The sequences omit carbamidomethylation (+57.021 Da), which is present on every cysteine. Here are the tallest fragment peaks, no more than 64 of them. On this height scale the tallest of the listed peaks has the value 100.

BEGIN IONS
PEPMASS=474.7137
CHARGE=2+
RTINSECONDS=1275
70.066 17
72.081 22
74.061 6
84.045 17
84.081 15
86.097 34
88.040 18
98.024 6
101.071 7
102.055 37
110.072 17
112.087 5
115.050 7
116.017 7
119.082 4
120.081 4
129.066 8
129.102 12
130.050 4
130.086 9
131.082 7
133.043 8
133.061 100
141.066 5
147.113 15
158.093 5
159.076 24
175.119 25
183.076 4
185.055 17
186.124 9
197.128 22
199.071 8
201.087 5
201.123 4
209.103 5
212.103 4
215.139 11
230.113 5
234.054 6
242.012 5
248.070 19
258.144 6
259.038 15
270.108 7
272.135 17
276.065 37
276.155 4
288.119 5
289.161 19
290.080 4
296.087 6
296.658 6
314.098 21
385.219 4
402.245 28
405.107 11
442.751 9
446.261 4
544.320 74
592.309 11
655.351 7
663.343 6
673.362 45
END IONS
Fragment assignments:
| m/z | ion |
|---|---|
| 544.320 | y5 |
| 673.362 | y6 |
| 102.055 | Imm-E |
| 276.065 | b2 |
| 86.097 | Imm-L/I |
| 402.245 | y3 |
| 175.119 | y1 |
| 248.070 | a2 |
| 289.161 | y2 |
| 88.040 | a1 |
| 84.045 | Imm-E-H2O |
| 272.135 | y2-NH3 |
| 405.107 | b3 |
| 133.043 | Imm-C(cam) |
| 655.351 | y6-H2O |
| 158.093 | y1-NH3 |
| 112.087 | Imm-R-NH3 |
| 385.219 | y3-NH3 |
ID: DCEAAINR
Match confidence: near certain, 99%
PTMs: only the fixed ones
Chemical formula: C36H61N13O15S
Theoretical neutral mass: 947.4131 Da
Bonds covered: 5 of 7
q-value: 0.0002

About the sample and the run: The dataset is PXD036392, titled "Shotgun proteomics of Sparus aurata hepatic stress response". The origin of the sample is Sparus aurata. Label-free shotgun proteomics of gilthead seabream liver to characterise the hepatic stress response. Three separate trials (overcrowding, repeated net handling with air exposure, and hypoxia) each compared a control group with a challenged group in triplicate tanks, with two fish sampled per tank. Recorded for this sample: material: liver; trial: net handling; time: 45 days. Digestion was done with trypsin. The instrument used was Q Exactive.